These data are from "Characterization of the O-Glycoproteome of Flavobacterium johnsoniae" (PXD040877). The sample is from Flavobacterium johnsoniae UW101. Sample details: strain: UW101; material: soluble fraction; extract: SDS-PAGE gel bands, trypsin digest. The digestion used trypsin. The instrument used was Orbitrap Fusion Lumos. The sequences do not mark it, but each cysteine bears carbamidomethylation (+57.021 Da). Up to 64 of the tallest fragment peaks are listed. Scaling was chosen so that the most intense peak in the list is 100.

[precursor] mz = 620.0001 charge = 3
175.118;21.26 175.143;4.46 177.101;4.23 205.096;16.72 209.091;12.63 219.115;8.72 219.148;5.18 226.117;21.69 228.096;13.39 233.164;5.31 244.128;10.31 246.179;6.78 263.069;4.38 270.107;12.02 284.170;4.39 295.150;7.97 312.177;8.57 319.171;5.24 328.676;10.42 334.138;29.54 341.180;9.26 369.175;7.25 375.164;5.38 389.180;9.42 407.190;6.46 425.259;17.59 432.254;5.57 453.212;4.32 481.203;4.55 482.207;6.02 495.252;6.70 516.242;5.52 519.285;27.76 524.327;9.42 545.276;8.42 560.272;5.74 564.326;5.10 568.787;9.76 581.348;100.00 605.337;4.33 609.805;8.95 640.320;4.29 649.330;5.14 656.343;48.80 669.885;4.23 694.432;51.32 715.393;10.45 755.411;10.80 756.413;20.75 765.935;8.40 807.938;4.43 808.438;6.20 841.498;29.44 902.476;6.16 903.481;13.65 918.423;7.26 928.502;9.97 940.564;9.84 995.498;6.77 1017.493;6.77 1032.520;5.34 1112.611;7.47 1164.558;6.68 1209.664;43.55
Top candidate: DKYNKPGDVFLGVIHR [very high]
Modifications: none
Chemical formula: C85H132N24O23
Error: -6.0 ppm
Cleavages seen: 12 of 15
Ions assigned:
y1 175.118
b2-H2O 226.117
b2 244.128
int PGD 270.107
y2-NH3 295.150
y2 312.177
int PGDV 369.175
b3-H2O 389.180
b3 407.190
y3 425.259
int PGDVF 516.242
y4 524.327
y5-NH3 564.326
y5 581.348
y11 2+ 605.337
b5 649.330
y6 694.432
y14 2+ 807.938
y14 2+ isotope 808.438
y7 841.498
b8 918.423
y8 940.564
b9 1017.493
y10 1112.611
b10 1164.558
y11 1209.664